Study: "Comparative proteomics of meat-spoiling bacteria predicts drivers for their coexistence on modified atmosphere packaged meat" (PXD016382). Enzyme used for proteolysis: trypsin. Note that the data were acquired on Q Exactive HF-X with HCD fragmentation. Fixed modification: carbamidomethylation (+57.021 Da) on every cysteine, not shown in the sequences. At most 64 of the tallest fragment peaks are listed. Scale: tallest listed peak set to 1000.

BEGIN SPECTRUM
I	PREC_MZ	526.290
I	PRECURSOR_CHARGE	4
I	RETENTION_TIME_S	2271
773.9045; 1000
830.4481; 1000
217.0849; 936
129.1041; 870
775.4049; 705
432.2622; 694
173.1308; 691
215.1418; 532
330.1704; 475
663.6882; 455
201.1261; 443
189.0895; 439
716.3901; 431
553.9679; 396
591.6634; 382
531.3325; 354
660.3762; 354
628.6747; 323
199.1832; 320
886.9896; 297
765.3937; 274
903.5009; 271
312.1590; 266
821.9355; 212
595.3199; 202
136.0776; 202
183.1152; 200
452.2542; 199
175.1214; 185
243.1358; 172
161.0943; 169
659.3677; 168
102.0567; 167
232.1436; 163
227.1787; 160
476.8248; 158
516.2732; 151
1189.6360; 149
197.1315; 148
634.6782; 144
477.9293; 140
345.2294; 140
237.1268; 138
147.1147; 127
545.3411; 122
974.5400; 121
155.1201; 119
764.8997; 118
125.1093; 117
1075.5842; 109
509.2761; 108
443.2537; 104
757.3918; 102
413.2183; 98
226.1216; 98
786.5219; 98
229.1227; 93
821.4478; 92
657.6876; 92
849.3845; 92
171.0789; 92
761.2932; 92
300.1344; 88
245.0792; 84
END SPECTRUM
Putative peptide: LSEIIDNKNTAKDEVSLGR
Reliability: secure
Theoretical neutral mass: 2101.1015 Da; Explained intensity: 81%; Cleavages seen: 18 of 18; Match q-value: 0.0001; From protein: Transcription elongation factor GreA (greA, A0A2R8A0Z4); Location: 73-91; Protein's organism: Carnobacterium divergens; Neutral mass: 2101.131 Da; Order not fixed by the main ion series: none
Ions assigned:
| m/z | ion |
|---|---|
| 175.12 | y1 |
| 232.14 | y2 |
| 345.23 | y3 |
| 432.26 | y4 |
| 531.33 | y5 |
| 660.38 | y6 |
| 775.40 | y7 |
| 903.50 | y8 |
| 452.25 | y8 2+ |
| 974.54 | y9 |
| 1075.58 | y10 |
| 1189.64 | y11 |
| 595.32 | y11 2+ |
| 659.37 | y12 2+ |
| 716.39 | y13 2+ |
| 477.93 | y13 3+ |
| 773.90 | y14 2+ |
| 516.27 | y14 3+ |
| 830.45 | y15 2+ |
| 553.97 | y15 3+ |
| 886.99 | y16 2+ |
| 591.66 | y16 3+ |
| 634.68 | y17 3+ |
| 663.69 | y18 3+ |
| 201.13 | b2 |
| 330.17 | b3 |
| 443.25 | b4 |
| 757.39 | y7-H2O |
| 764.90 | y14-H2O 2+ |
| 765.39 | y14-NH3 2+ |
| 821.45 | y15-H2O 2+ |
| 821.94 | y15-NH3 2+ |
| 183.12 | b2-H2O |
| 312.16 | b3-H2O |
| 173.13 | a2 |
| 189.09 | int SE-CO |
| 199.18 | int II-CO |
| 215.14 | int EI-CO |
| 217.08 | int SE |
| 227.18 | int II |
| 229.12 | int ID |
| 243.14 | int EI |
| 245.08 | int DE |
| 102.06 | immonium E |